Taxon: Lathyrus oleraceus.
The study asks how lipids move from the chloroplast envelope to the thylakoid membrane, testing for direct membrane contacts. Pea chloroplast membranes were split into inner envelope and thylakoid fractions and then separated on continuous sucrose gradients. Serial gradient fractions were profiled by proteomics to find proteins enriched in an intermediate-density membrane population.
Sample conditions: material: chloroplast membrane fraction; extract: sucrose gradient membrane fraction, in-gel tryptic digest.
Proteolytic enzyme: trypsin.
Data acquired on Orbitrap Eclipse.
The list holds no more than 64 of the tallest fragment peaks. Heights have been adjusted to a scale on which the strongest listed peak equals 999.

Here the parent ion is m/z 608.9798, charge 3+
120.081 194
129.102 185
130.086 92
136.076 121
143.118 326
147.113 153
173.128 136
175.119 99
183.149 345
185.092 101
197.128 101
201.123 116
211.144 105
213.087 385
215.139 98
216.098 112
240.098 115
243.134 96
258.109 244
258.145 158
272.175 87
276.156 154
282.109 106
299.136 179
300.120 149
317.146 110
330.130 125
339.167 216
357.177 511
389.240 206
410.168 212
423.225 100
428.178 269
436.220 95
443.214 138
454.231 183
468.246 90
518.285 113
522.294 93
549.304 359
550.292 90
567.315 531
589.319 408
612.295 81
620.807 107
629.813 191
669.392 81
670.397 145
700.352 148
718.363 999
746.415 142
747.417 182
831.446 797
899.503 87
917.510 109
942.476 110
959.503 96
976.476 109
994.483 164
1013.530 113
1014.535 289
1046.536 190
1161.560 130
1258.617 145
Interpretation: QEVPIPDSQIEAEIEK (99%)
Elemental formula: C79H129N19O30; Calculated monoisotopic mass: 1823.9153 Da; Mass error: +1.3 ppm; Explained intensity: 76%; Order not fixed by the main ion series: Q1-E2
Fragment assignments:
147.11 → y1
276.16 → y2
389.24 → y3
518.29 → y4
589.32 → y5
718.36 → y6
831.45 → y7
959.50 → y8
1046.54 → y9
1161.56 → y10
1258.62 → y11
629.81 → y11(2+)
258.11 → b2
357.18 → b3
454.23 → b4
567.32 → b5
994.48 → b9
129.10 → y1-18
130.09 → y1-17
258.15 → y2-18
700.35 → y6-18
942.48 → y8-17
620.81 → y11-18(2+)
240.10 → b2-18
339.17 → b3-18
436.22 → b4-18
549.30 → b5-18
550.29 → b5-17
976.48 → b9-18
183.15 → int PI-28
185.09 → int PD-28
197.13 → int VP
211.14 → int PI
213.09 → int PD
215.14 → int IE-28
216.10 → int SQ
243.13 → int IE
282.11 → int PDS-18
300.12 → int PDS
330.13 → int EAE
423.23 → int PIPD
428.18 → int PDSQ
443.21 → int IEAE